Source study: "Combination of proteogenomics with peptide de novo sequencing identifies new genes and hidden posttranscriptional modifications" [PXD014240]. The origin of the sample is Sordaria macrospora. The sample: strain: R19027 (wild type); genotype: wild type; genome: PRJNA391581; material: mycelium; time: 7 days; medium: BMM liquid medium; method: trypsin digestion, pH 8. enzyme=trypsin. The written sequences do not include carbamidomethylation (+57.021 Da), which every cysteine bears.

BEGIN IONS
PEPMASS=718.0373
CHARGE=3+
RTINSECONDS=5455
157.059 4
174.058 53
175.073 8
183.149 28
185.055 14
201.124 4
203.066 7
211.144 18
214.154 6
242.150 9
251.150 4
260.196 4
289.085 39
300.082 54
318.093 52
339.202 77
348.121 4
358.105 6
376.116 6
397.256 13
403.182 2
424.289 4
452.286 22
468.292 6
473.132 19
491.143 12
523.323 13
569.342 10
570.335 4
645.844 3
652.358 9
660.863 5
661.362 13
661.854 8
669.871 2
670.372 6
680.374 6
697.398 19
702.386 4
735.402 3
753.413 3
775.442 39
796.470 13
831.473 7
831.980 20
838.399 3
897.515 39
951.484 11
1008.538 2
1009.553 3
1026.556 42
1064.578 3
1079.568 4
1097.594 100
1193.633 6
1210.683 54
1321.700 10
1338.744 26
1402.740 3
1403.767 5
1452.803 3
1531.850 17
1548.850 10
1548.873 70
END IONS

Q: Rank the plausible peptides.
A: (+42.01)-MDSDIPIQIAETVQTAHIK [99%]

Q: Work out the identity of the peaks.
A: y2 = 260.196, y3 = 397.256, y4 = 468.292, y5 = 569.342, y6 = 697.398, y7 = 796.470, y8 = 897.515, y9 = 1026.556, y10 = 1097.594, y11 = 1210.683, y12 = 1338.744, y12(2+) = 669.871, y14 = 1548.873, y15(2+) = 831.473, b1 = 174.058, b2 = 289.085, b3 = 376.116, b4 = 491.143, y6-17 = 680.374, y9-18 = 1008.538, y12-17 = 1321.700, y12-18(2+) = 660.863, y12-17(2+) = 661.362, y14-17 = 1531.850, b3-18 = 358.105, b4-18 = 473.132, a3 = 348.121, int IP-28 = 183.149, int DS-18 = 185.055, int TV = 201.124, int DS = 203.066, int IP = 211.144, int IQ-28 = 214.154, int IQ = 242.150, int HI = 251.150, int DSD-18 = 300.082, int DSD = 318.093, int PIQ = 339.202, int IPIQ = 452.286, int PIQIA = 523.323

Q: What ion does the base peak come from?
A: m/z 1097.594 corresponds to y10, i.e. the last 10 residues (AETVQTAHIK), charge 1+.

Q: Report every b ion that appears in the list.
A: b1, b2, b3 and b4.